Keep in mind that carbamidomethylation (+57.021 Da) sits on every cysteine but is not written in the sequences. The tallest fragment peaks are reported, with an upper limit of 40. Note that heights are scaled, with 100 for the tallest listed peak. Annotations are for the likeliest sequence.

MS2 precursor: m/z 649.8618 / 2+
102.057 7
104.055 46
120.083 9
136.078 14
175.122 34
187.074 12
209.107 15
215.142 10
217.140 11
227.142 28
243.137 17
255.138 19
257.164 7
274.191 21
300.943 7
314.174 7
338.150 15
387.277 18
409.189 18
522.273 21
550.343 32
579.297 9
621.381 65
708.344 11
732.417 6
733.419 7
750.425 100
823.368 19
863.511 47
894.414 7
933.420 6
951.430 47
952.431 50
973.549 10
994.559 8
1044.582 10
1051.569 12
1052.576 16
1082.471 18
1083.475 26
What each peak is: none
Shortlist: unknown

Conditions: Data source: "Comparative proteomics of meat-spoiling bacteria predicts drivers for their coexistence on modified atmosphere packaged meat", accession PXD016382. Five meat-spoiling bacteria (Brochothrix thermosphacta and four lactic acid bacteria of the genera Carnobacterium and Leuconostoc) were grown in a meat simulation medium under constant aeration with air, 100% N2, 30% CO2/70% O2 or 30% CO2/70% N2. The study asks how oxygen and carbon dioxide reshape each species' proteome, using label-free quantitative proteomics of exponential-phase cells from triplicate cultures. Experimental condition: material: bacterial cells; medium: meat simulation medium; time: exponential growth phase. Digestion was done with trypsin. Fragmentation: HCD; instrument: Q Exactive HF-X.